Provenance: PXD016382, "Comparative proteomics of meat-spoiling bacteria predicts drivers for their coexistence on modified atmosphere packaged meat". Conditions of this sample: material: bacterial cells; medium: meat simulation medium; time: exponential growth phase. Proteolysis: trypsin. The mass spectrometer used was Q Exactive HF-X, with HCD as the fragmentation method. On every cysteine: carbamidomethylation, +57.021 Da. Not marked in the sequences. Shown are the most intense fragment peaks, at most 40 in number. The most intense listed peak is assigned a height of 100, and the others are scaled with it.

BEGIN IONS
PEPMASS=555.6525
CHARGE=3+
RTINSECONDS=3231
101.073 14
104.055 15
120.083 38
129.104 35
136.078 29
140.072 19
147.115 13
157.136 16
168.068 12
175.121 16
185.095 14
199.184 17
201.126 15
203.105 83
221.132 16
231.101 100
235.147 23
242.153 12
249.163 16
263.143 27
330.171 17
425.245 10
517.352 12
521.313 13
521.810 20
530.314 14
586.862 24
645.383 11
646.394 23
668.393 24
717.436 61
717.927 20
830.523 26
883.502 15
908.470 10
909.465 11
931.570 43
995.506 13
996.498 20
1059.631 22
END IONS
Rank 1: TEVYLQTIAETLKR 99%
PTMs: none
Formula: C74H125N19O24
Precursor error: +12.7 ppm
Share of listed intensity explained: 66%
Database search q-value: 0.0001
Protein's organism: Carnobacterium divergens
Precursor neutral mass: 1663.936 Da
Residues the ladder does not order: T1-E2, T11-K13
Fragment matches: {"175.12": "y1", "517.35": "y4", "646.39": "y5", "717.44": "y6", "830.52": "y7", "931.57": "y8", "1059.63": "y9", "530.31": "y9^2", "586.86": "y10^2", "668.39": "y11^2", "717.93": "y12^2", "231.10": "b2", "330.17": "b3", "521.31": "y9-H2O^2", "521.81": "y9-NH3^2", "203.11": "a2", "235.15": "int VY-CO", "242.15": "int LQ", "263.14": "int VY", "101.07": "imm. Q", "136.08": "imm. Y"}